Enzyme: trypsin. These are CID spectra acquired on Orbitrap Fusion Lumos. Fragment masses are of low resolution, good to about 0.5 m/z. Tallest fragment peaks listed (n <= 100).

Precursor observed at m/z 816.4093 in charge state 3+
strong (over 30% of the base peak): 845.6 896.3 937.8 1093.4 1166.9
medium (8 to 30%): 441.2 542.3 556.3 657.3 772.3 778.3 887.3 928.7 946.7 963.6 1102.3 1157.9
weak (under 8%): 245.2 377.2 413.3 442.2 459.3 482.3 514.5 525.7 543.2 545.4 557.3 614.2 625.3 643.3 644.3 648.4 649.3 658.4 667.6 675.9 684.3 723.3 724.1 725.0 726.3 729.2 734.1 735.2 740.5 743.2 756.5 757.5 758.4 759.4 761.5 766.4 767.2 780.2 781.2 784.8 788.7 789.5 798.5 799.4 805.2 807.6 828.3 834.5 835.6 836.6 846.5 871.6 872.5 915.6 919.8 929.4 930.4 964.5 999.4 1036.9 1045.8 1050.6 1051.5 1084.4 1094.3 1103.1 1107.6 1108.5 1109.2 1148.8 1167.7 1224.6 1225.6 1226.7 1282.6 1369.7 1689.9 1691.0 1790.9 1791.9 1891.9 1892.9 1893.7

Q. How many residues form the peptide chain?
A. 20 residues long.

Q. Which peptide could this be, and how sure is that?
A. [+229.1629]-FTGLWESGPEDQLTTPTLEP
ID confidence: 0.99
Not ruled out: n/a

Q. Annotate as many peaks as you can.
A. y5+ 556.3, y6+ 657.3, y7+ 758.4, y8+ 871.6, b4+ 648.4, b5+ 834.5, b6+ 963.6, b6++ 482.3, b7+ 1050.6, b8+ 1107.6, b10++ 667.6, b11++ 725.0, b13++ 845.6, b14++ 896.3, b15+ 1891.9, b15++ 946.7, b18++ 1102.3, b19++ 1166.9, y4-H2O+ 441.2, b13-H2O++ 836.6, b14-H2O++ 887.3, b15-H2O++ 937.8, b18-H2O++ 1093.4, b19-H2O++ 1157.9, y4-H2O+ M+1 442.2, y5+ M+1 557.3, b4+ M+1 649.3, y7+ M+1 759.4, b5+ M+1 835.6, y8+ M+1 872.5, b6+ M+1 964.5, b7+ M+1 1051.5, b8+ M+1 1108.5, b15+ M+1 1892.9

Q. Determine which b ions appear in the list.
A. b4, b5, b6, b7, b8, b10, b11, b13, b14, b15, b18 and b19.

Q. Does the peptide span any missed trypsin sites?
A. No missed sites.

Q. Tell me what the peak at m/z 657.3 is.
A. The peak at m/z 657.3 is y6+: the last 6 residues (TPTLEP), charge 1+.